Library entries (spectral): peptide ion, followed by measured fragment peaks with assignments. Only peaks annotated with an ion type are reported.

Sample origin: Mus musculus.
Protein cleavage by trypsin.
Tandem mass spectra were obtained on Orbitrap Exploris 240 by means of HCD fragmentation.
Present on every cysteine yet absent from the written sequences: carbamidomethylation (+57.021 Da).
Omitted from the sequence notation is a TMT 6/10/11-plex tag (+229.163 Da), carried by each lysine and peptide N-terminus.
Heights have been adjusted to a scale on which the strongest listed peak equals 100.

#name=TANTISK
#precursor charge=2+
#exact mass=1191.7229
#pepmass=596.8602
230.166 = 100% [whole tag]
303.218 = 18% [a1]
331.213 = 32% [b1]
374.254 = 10% [a2]
376.270 = 25% [y1]
402.249 = 21% [b2]
463.301 = 58% [y2]
488.296 = 7% [a3]
516.290 = 32% [b3]
576.383 = 26% [y3]
587.855 = 12% [precursor-H2O 2+]
588.346 = 17% [precursor-NH3 2+]
589.342 = 20% [a4]
599.325 = 9% [b4-H2O]
617.336 = 52% [b4]
677.428 = 27% [y4]
702.422 = 16% [a5]
712.407 = 8% [b5-H2O]
730.417 = 33% [b5]
774.446 = 6% [y5-NH3]
791.471 = 23% [y5]
817.447 = 17% [b6]
862.505 = 35% [y6]
ID confidence: secure, 99%